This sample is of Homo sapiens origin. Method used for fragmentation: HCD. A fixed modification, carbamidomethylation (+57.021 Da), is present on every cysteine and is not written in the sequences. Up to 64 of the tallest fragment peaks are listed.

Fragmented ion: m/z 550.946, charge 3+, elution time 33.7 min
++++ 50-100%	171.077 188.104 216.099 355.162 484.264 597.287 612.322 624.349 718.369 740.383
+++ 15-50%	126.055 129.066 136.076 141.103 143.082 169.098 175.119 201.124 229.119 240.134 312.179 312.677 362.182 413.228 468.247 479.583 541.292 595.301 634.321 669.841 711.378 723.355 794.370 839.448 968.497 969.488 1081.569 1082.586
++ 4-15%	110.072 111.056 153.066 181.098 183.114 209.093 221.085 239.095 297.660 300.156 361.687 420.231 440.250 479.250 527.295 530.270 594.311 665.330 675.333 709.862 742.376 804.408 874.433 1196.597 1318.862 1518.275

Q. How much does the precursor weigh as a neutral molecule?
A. First m/z − 1.00728, then × 3: 1649.816 Da.

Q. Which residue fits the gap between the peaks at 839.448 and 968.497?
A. Gap: 129.049 | Match: glutamate (E) | Residue mass: 129.043

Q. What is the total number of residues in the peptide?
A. Peptide length = 15 residues.

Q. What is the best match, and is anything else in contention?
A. NTPAADLEVQQATHR (firm)

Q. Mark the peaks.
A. 740.383: y6; 612.322: y5; 188.104: a2; 718.369: y13(2+); 355.162: int PAAD; 484.264: y4; 597.287: int PAADLE; 216.099: b2; 839.448: y7; 175.119: y1; 143.082: int AA; 169.098: int PA; 240.134: int PAA; 413.228: y3; 968.497: y8; 634.321: y11(2+); 723.355: y6-NH3; 141.103: int PA-CO; 1081.569: y9; 362.182: y6-NH3(2+); 669.841: y12(2+); 794.370: b8-H2O; 312.179: y2; 541.292: y9(2+); 595.301: y5-NH3; 468.247: int PAADL; 229.119: int DL; 201.124: int DL-CO; 479.250: y13(3+); 1196.597: y10; 665.330: b7-H2O; 420.231: y7(2+); 594.311: y5-H2O; 110.072: immonium H; 297.660: y5-H2O(2+); 709.862: y13-NH3(2+); 361.687: y6-H2O(2+); 300.156: int ADL